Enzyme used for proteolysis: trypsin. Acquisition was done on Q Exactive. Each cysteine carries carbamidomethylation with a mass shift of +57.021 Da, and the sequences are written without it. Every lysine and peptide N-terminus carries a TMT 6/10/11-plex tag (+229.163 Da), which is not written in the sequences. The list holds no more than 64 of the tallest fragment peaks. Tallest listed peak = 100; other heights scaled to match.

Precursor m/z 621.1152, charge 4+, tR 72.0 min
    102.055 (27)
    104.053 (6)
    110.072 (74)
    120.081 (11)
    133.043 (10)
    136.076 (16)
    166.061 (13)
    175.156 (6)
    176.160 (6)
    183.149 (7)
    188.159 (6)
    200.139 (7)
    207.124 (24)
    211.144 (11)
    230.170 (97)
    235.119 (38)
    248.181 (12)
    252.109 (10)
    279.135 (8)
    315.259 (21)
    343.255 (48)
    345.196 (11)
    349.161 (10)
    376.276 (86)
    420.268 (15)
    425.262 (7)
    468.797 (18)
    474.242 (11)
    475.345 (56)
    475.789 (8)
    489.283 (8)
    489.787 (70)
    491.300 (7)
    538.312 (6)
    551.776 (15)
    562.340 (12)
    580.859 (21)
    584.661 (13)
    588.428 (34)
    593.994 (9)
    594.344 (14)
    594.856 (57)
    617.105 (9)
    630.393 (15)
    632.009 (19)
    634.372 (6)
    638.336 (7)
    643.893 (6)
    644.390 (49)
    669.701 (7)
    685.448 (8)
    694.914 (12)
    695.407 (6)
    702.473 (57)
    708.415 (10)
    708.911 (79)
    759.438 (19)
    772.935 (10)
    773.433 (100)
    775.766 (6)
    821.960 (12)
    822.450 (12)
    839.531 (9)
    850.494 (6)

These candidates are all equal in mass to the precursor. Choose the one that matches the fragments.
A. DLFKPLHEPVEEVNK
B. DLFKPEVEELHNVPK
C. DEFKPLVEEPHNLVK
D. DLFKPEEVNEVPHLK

Choose C, DEFKPLVEEPHNLVK.

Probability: 99%
Marked peaks: Imm-E (102.055), Imm-H (110.072), Imm-F (120.081), int(PL-CO) (183.149), int(PH-CO) (207.124), int(PL) (211.144), cleaved tag (230.170), int(PH) (235.119), int(HN) (252.109), b1 (345.196), int(PHN) (349.161), y1 (376.276), y5^2+ (420.268), y6^2+ (468.797), b2 (474.242), y2 (475.345), b4^2+ (489.787), b5^2+ (538.312), y3 (588.428), b11^3+ (593.994), b6^2+ (594.856), b12^3+ (632.009), b7^2+ (644.390), b13^3+ (669.701), y4-NH3 (685.448), y10-H2O^2+ (694.914), y10-NH3^2+ (695.407), y4 (702.473), b8^2+ (708.911), b9^2+ (773.433), b10^2+ (821.960), y5 (839.531)